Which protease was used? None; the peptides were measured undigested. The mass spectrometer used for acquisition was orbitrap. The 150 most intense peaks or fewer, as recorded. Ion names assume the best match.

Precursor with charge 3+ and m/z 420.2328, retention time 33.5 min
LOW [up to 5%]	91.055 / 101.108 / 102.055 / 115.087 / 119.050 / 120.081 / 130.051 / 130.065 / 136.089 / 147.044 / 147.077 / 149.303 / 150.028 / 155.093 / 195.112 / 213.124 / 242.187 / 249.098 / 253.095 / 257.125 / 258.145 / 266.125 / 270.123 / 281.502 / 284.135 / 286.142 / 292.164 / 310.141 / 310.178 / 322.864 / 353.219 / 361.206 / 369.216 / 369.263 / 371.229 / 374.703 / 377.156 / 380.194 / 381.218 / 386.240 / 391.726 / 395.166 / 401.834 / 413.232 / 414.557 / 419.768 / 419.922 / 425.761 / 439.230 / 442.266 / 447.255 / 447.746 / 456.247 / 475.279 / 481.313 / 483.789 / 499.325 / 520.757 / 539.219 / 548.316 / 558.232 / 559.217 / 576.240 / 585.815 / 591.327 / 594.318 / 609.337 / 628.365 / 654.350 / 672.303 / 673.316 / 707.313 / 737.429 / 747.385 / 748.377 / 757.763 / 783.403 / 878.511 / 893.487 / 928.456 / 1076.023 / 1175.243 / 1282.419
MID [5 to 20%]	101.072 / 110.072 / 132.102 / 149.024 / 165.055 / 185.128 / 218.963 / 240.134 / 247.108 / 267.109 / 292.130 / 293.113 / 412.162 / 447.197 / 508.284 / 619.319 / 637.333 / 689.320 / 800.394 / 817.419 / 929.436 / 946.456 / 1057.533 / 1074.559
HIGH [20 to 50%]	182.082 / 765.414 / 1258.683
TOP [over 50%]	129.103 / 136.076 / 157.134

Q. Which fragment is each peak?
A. [(182.082, "y1 +Y"), (310.141, "y2 +Q"), (447.197, "y3 +H"), (576.240, "y4 +E"), (689.320, "y5 +L"), (817.419, "y6 +K"), (946.456, "y7 +E"), (1074.559, "y8 +K"), (594.318, "y9²⁺ +L"), (185.128, "b2 +AL"), (442.266, "b4 +KE"), (475.279, "b8²⁺"), (292.130, "y2-H2O"), (293.113, "y2-NH3"), (558.232, "y4-H2O"), (559.217, "y4-NH3"), (672.303, "y5-NH3"), (800.394, "y6-NH3"), (928.456, "y7-H2O"), (929.436, "y7-NH3"), (1057.533, "y8-NH3"), (585.815, "y9-NH3²⁺"), (213.124, "b4-NH3²⁺"), (157.134, "a2"), (414.557, "precursor-NH3³⁺"), (1258.683, "precursor"), (240.134, "int. KE-H2O"), (242.187, "int. LK"), (249.098, "int. EH-H2O"), (258.145, "int. KE"), (266.125, "int. HQ"), (267.109, "int. EH"), (353.219, "int. LKE-H2O"), (371.229, "int. LKE"), (377.156, "int. EHQ-H2O"), (380.194, "int. LEH"), (386.240, "int. KEK"), (395.166, "int. EHQ"), (499.325, "int. LKEK"), (508.284, "int. KLEH"), (101.072, "immonium Q"), (101.108, "immonium K"), (102.055, "immonium E"), (110.072, "immonium H"), (136.076, "immonium Y")]

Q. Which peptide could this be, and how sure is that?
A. ALKEKLEHQY
Confidence: near certain